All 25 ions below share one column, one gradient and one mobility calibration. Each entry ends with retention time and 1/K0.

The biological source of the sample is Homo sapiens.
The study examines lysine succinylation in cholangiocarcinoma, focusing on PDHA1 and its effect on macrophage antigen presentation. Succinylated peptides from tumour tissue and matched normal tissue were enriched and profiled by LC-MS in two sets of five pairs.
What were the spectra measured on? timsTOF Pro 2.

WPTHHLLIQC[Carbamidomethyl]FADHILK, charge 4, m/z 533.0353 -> 1/K0 0.850, RT 46.1 min
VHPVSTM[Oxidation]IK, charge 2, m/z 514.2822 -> 1/K0 0.890, RT 8.6 min
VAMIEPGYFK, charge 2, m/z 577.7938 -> 1/K0 0.923, RT 38.7 min
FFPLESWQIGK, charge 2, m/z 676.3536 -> 1/K0 0.979, RT 53.6 min
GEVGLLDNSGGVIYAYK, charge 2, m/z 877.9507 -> 1/K0 1.112, RT 45.5 min
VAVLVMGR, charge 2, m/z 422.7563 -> 1/K0 0.812, RT 29.4 min
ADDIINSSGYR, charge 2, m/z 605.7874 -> 1/K0 0.894, RT 20.5 min
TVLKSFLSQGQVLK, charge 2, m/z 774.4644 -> 1/K0 1.111, RT 38.1 min
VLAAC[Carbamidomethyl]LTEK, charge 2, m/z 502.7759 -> 1/K0 0.855, RT 21.1 min
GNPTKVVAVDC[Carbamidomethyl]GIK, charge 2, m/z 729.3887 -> 1/K0 1.015, RT 18.4 min
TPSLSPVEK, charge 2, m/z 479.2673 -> 1/K0 0.822, RT 17.4 min
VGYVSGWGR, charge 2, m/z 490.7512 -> 1/K0 0.851, RT 25.8 min
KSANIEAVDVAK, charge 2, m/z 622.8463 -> 1/K0 0.949, RT 14.1 min
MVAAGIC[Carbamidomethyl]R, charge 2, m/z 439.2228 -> 1/K0 0.791, RT 15.0 min
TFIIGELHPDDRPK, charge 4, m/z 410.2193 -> 1/K0 0.773, RT 31.1 min
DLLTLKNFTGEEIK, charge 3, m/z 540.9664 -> 1/K0 0.829, RT 46.3 min
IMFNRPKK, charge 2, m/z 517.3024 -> 1/K0 0.871, RT 8.2 min
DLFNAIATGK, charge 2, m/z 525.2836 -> 1/K0 0.858, RT 42.5 min
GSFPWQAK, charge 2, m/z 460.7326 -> 1/K0 0.797, RT 30.8 min
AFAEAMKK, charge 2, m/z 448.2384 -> 1/K0 0.823, RT 8.7 min
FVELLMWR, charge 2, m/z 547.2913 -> 1/K0 0.887, RT 54.5 min
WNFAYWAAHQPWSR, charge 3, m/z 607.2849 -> 1/K0 0.838, RT 51.0 min
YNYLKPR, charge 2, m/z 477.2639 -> 1/K0 0.861, RT 12.0 min
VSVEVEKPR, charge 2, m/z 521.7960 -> 1/K0 0.895, RT 11.1 min
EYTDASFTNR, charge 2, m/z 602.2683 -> 1/K0 0.909, RT 17.2 min